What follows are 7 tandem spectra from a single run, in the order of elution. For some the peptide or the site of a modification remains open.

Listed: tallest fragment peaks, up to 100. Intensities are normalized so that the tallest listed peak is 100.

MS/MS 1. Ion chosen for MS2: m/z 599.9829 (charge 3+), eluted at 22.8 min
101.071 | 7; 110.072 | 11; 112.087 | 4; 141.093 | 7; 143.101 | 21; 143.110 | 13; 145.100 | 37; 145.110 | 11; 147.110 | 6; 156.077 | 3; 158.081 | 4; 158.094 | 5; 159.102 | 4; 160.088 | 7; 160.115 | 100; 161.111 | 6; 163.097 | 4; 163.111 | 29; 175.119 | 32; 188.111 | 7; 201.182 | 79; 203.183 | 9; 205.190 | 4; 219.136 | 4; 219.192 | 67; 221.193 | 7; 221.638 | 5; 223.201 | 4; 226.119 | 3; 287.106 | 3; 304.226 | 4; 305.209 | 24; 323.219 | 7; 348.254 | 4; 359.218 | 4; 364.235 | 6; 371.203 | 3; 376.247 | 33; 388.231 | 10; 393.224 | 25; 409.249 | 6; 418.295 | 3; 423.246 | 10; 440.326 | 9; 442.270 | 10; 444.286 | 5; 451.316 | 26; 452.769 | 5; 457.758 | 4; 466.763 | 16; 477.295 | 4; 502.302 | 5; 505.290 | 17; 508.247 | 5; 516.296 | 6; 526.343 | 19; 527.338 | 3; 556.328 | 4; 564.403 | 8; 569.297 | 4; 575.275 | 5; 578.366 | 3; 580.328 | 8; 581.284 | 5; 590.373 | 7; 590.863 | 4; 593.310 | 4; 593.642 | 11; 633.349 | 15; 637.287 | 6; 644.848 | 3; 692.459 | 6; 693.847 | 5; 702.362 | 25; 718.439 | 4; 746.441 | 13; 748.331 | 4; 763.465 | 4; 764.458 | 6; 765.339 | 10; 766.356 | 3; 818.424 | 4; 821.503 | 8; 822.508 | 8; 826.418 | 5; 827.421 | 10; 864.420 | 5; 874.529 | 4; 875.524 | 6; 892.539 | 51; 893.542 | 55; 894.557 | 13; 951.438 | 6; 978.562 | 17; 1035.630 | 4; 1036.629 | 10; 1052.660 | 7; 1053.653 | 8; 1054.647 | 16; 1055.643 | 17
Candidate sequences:
* [iTRAQ8plex]-RQQQSVQEDFAR at M+2 - 99%
Interpreted peaks:
mz,ion
175.119,y1
702.362,b9²⁺
393.224,y3
305.209,intact tag
466.763,b5²⁺
593.642,parent-NH3³⁺
765.339,y6
423.246,b4²⁺
580.328,b7²⁺
101.071,imm(Q)
951.438,y8
637.287,y5
516.296,b6²⁺
158.094,y1-NH3
693.847,b9-NH3²⁺
864.420,y7
508.247,y4
457.758,b5-H2O²⁺
112.087,imm(R-NH3)
748.331,y6-NH3
593.310,parent-H2O³⁺
359.218,b3²⁺
644.848,b8²⁺

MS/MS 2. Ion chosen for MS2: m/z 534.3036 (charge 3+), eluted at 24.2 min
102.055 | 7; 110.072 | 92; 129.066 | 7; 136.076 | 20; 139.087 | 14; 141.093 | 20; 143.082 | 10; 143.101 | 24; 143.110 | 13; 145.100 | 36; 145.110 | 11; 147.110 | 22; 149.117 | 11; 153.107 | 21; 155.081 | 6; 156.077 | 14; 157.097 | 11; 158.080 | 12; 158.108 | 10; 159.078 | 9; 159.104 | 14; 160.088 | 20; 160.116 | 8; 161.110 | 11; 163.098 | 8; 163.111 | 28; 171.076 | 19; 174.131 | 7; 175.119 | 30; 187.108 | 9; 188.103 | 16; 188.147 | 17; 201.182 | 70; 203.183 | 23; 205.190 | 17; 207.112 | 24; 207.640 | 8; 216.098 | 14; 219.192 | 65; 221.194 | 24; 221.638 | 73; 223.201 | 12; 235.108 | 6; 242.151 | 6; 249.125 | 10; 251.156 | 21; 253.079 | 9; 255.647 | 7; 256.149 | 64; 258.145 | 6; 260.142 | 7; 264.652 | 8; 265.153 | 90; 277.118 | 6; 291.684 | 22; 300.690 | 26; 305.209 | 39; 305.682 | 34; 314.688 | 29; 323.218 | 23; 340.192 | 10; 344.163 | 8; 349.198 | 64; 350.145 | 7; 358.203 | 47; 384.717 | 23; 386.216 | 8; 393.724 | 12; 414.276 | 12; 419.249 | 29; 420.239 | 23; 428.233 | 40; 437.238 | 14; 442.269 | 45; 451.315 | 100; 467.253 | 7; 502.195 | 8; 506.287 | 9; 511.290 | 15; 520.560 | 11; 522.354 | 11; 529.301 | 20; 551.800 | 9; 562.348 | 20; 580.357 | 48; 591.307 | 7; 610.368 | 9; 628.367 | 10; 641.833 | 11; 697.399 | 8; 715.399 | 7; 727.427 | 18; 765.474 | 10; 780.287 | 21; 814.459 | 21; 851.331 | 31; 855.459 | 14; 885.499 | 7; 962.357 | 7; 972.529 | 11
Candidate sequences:
* [iTRAQ8plex]-HSVSASFEK[iTRAQ8plex] at M+1 - 99%
Interpreted peaks:
mz,ion
451.315,y1
110.072,imm(H)
265.153,b2²⁺
221.638,b1²⁺
256.149,b2-H2O²⁺
349.198,b4-H2O²⁺
580.357,y2
358.203,b4²⁺
442.269,b1
428.233,b6-H2O²⁺
305.209,intact tag
305.682,b3-H2O²⁺
314.688,b3²⁺
207.112,internal-SF-CO
384.717,b5-H2O²⁺
814.459,y4
562.348,y2-H2O
529.301,b2
727.427,y3
511.290,b2-H2O
855.459,b6-H2O
437.238,b6²⁺
393.724,b5²⁺
414.276,a1
972.529,y6
628.367,b3
187.108,internal-SV
102.055,imm(E)
715.399,b4
885.499,y5
277.118,internal-FE
235.108,internal-SF
258.145,internal-VSA

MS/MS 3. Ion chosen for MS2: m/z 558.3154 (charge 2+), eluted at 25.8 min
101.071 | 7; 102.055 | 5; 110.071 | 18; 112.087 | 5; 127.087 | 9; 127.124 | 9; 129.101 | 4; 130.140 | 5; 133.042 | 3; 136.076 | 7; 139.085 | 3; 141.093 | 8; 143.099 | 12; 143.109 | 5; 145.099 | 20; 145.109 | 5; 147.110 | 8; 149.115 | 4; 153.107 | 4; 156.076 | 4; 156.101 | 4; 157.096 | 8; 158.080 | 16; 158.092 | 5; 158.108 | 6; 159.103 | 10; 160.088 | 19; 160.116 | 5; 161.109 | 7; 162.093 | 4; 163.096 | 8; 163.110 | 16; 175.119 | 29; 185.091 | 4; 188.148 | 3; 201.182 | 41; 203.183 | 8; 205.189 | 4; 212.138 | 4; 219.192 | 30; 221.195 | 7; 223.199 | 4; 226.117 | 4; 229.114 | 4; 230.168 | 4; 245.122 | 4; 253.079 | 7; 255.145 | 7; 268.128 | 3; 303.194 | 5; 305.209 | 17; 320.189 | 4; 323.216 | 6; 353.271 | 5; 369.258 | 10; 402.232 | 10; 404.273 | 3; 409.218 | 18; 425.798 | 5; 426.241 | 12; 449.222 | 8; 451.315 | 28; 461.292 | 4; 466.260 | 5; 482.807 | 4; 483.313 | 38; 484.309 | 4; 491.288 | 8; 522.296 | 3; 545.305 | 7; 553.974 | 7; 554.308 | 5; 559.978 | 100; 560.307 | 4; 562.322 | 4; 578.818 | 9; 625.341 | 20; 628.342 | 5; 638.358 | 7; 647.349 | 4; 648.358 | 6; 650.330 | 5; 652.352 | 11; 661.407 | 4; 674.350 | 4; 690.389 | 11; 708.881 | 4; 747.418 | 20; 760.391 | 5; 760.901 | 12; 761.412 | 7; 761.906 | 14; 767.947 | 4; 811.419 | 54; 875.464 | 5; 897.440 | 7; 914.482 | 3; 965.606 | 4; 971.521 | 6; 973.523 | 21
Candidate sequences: no peptide assigned

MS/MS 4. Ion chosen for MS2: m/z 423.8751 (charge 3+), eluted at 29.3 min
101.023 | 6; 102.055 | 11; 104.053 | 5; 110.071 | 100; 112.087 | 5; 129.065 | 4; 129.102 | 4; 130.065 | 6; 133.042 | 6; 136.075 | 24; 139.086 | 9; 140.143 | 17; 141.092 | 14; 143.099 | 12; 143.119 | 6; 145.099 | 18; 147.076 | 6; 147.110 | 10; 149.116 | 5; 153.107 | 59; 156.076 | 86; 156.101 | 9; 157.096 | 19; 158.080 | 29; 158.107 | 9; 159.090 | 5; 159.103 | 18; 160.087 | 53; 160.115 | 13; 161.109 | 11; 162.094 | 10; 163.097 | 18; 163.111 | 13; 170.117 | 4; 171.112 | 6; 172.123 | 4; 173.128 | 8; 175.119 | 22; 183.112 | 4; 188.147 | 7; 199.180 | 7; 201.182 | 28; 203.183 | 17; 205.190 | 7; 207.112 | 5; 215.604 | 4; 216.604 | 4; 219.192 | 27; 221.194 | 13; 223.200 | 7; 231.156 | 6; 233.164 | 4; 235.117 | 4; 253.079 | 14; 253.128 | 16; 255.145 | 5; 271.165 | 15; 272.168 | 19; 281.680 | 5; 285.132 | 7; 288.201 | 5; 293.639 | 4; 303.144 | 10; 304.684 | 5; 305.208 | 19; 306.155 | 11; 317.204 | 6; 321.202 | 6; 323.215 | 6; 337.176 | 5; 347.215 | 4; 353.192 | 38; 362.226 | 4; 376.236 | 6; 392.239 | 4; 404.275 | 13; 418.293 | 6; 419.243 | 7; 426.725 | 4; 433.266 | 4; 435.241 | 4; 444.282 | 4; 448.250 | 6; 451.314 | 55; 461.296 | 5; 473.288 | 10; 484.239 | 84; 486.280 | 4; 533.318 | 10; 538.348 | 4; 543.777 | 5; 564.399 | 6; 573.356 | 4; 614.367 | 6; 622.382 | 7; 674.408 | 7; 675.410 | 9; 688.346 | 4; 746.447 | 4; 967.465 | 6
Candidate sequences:
* [iTRAQ8plex]-REDFDFH - 90%
Interpreted peaks:
mz,ion
110.071,imm(H)
156.076,y1
484.239,b5²⁺
353.192,b3²⁺
305.208,intact tag
102.055,imm(E)
303.144,y2
285.132,y2-H2O
967.465,b5
231.156,b1²⁺
112.087,imm(R-NH3)
426.725,b4²⁺
688.346,b3-NH3

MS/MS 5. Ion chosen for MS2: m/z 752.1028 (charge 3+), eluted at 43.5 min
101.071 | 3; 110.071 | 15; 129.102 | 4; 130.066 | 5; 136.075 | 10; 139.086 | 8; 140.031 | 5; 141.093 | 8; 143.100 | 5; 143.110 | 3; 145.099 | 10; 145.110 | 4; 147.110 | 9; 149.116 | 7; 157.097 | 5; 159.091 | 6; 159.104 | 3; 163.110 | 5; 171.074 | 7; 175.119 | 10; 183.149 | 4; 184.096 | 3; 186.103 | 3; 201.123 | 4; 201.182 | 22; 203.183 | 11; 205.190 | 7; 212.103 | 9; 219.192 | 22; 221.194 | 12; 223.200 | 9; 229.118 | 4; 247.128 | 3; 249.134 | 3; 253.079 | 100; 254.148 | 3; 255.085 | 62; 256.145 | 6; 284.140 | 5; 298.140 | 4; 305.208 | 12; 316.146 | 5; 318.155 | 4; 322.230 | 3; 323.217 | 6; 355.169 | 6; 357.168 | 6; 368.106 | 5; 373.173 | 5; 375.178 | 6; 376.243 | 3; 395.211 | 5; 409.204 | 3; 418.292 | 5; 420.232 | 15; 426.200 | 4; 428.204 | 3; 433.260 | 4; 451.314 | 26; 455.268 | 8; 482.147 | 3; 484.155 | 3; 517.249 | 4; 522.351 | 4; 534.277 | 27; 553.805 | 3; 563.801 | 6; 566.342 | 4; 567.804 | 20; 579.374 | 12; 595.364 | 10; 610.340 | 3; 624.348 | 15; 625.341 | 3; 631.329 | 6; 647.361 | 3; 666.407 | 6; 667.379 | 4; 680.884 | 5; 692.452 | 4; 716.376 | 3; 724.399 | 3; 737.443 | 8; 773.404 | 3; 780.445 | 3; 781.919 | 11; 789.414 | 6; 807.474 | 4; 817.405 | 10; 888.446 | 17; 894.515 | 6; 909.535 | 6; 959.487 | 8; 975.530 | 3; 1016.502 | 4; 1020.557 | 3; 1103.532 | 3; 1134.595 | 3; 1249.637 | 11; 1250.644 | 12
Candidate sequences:
* [iTRAQ8plex]-SIRDETQIISDLGAK[iTRAQ8plex] - 90%
Interpreted peaks:
mz,ion
451.314,y1
567.804,b7²⁺
624.348,b8²⁺
305.208,intact tag
579.374,y3
781.919,b11²⁺
894.515,y6
680.884,b9²⁺
522.351,y2
692.452,y4
807.474,y5
1134.595,b7
724.399,b10²⁺
773.404,b11-NH3²⁺
101.071,imm(Q)

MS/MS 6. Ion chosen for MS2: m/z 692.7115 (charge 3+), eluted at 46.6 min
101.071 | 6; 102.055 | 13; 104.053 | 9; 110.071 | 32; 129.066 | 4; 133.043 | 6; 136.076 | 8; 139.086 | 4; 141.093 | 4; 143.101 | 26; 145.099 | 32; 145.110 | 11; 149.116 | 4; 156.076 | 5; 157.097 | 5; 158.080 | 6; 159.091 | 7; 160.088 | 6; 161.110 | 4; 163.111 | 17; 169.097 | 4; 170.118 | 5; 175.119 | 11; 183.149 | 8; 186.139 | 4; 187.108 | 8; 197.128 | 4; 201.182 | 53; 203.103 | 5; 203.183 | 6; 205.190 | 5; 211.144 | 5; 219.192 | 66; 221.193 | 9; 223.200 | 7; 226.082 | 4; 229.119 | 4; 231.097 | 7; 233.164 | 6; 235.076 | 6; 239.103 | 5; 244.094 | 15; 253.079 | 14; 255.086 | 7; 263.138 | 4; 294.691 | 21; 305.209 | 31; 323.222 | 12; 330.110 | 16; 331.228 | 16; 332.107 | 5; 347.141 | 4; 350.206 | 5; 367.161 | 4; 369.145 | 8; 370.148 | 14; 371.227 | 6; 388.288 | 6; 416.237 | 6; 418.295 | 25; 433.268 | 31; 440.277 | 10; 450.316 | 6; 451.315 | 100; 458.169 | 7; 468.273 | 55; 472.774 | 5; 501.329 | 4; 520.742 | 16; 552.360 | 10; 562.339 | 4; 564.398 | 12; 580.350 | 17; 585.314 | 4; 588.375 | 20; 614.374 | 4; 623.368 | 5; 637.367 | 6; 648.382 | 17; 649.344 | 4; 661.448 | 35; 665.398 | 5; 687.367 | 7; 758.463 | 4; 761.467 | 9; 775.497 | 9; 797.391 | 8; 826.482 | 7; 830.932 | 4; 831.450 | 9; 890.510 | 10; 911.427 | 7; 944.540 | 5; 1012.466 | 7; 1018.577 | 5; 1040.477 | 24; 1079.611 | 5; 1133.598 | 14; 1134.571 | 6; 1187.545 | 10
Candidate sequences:
* [iTRAQ8plex]-QFGC[Carbamidomethyl]NEFLNPLK[iTRAQ8plex] at M+1 - 99%
Interpreted peaks:
mz,ion
451.315,y1
661.448,y3
433.268,b1
1040.477,b6
580.350,b2
331.228,y3²⁺
102.055,imm(E)
564.398,y2
1187.545,b7
775.497,y4
797.391,b4
911.427,b5
637.367,b3
101.071,imm(Q)
133.043,imm(C(cam))
562.339,b2-H2O
758.463,y4-NH3

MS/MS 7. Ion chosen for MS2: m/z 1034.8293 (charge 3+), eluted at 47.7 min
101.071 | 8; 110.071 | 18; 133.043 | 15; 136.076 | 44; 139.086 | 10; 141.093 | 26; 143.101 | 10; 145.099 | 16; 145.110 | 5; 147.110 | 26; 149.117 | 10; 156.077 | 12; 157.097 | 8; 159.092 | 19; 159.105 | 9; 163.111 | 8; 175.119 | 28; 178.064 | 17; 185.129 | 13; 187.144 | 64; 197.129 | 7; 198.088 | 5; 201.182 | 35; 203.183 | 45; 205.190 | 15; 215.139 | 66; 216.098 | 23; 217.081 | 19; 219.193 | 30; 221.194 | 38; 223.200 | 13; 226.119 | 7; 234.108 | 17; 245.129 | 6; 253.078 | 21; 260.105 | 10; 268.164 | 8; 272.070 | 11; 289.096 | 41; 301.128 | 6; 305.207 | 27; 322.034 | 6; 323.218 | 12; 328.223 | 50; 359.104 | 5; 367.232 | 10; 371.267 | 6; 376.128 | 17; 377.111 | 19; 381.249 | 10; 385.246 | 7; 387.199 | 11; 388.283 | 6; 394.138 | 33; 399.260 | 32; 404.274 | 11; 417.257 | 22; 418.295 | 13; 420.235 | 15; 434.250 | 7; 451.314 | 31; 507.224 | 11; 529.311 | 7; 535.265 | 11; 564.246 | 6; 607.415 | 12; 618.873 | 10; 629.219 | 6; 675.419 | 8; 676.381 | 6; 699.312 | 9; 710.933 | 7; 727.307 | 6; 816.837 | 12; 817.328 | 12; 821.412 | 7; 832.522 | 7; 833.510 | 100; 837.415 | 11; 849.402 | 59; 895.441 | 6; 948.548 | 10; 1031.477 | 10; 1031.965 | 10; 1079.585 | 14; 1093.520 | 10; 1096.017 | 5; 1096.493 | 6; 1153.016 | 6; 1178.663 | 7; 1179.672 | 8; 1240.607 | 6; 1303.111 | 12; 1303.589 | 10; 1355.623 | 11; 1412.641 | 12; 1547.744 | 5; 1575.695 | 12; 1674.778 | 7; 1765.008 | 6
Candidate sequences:
* TILAVGGWNEGSEDYSNMVMDPEK[iTRAQ8plex]R - 99%
Interpreted peaks:
mz,ion
833.510,y4
215.139,b2
187.144,a2
328.223,b3
136.076,imm(Y)
399.260,b4
175.119,y1
417.257,y4²⁺
159.092,imm(W)
1079.585,y6
607.415,y2
1575.695,b15-NH3
1412.641,b14-NH3
837.415,y11²⁺
948.548,y5
1031.477,y15²⁺
381.249,b4-H2O
1179.672,y7 iso1
197.129,b2-H2O
1178.663,y7
1153.016,y17²⁺
371.267,a4
301.128,internal-GGW
1096.017,y16²⁺

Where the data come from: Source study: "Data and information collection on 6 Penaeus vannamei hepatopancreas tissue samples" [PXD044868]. The specimen is from Penaeus vannamei. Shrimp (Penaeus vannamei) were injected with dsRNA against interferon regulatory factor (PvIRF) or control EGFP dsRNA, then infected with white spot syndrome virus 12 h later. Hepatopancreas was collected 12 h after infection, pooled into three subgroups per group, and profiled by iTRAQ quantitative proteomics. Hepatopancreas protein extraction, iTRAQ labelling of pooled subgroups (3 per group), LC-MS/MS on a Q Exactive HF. Conditions of this sample: material: hepatopancreas; treatment: white spot syndrome virus infection; time: 12 h post infection. Proteolysis was carried out with trypsin. Source instrument: Q Exactive HF.